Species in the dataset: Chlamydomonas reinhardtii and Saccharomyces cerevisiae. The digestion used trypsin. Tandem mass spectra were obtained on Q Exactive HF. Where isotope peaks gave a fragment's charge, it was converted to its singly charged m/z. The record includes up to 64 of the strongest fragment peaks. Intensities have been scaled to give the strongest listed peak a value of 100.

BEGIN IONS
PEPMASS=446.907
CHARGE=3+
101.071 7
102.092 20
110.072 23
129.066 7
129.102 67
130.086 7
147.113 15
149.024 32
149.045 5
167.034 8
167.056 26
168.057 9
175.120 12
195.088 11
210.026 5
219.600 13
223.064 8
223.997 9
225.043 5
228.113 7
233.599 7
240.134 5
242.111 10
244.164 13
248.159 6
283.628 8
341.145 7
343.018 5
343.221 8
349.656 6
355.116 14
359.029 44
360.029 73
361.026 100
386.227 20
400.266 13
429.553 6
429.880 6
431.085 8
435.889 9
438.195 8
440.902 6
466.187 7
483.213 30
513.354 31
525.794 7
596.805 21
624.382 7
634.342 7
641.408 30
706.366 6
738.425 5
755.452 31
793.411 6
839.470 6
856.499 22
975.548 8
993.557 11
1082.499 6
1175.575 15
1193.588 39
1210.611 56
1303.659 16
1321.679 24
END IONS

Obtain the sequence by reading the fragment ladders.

The neutral mass of the precursor (m/z 446.907, 3+) is 1337.699 Da.

y ladder, starting at 19.018 for water plus a proton, read from the C-terminus:
y1 147.113: +128.095 = K
y2 244.164: +97.051 = P
y3 400.266: +156.102 = R
y4 513.354: +113.088 = L/I
y5 641.408: +128.054 = Q
y6 755.452: +114.044 = N
y7 856.499: +101.047 = T
y8 993.557: +137.058 = H
y10 1210.611: +217.054 = a gap that fits C(+57.02) + G (order open)
What remains between the final y ion and the whole peptide (MH+)? 128.10 = K

Result: K(217.054 Da)HTNQLRPK, incomplete where a mass is shown. L stands for leucine or isoleucine, which have the same mass.

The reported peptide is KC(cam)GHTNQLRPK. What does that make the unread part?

Gap 217.054 -> C(cam)G (217.052)
Total: 1337.699 Da calculated, 1337.699 Da from the precursor.

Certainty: 99%
Ion assignments:
ion	m/z
y1	147.113
y2	244.164
y3	400.266
y4	513.354
y5	641.408
y6	755.452
y7	856.499
y8	993.557
y9^2+	525.794
y10	1210.611
b4	483.213
b4^2+	242.111
b6^2+	349.656
b10^2+	596.805
y1-H2O	129.102
y1-NH3	130.086
y5-NH3	624.382
y6-NH3	738.425
y7-NH3	839.470
y8-H2O	975.548
y10-NH3	1193.588
b4-NH3	466.187
b4-NH3^2+	233.599
b5-H2O^2+	283.628
b6-NH3^2+	341.145
b10-NH3	1175.575
parent-H2O^3+	440.902
internal GH	195.088
internal C(cam)GH	355.116
imm Q	101.071
imm H	110.072